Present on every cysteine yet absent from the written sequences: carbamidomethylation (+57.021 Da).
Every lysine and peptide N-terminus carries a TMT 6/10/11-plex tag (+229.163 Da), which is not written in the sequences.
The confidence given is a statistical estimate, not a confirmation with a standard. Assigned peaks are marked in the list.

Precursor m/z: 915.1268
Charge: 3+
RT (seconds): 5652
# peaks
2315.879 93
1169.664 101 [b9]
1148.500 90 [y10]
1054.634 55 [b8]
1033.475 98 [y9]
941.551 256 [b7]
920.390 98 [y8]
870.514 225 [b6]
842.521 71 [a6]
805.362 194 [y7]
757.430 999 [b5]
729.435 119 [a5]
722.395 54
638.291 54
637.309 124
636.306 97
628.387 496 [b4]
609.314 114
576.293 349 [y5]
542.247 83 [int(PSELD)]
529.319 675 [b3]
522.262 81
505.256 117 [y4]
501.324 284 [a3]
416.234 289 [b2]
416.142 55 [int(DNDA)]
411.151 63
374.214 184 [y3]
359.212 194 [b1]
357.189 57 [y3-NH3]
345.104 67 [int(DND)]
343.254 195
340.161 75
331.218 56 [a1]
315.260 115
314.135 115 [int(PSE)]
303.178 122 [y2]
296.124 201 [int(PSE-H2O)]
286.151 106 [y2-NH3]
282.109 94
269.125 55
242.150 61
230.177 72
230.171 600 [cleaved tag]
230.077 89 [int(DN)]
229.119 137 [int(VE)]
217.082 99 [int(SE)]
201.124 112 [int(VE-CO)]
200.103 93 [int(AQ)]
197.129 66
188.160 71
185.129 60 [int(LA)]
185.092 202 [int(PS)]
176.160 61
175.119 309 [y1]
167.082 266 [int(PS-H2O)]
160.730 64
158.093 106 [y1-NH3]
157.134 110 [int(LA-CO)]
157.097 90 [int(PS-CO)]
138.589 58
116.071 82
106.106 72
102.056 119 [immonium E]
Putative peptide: EGIVELALDPSELDLDNDAMAQR, 99%
Modifications: only the fixed ones
Elemental formula: C113[13C]4H192N29[15N]O43S
Precursor error: +0.0 ppm
Explained intensity: 82%
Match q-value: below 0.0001
Neutral mass: 2742.359 Da
Stretches of unproven order: P10-L13, N17-D18

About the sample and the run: Sample origin: Drosophila melanogaster. Recorded for this sample: material: whole embryos; time: 3-5 h after egg laying (post-MZT); extract: iPOND streptavidin pull-down of EdU-labelled nascent chromatin; multiplexed conditions: EdU pulse and thymidine chase replicates. Peptides were generated by digestion with trypsin. The spectra were recorded with HCD fragmentation.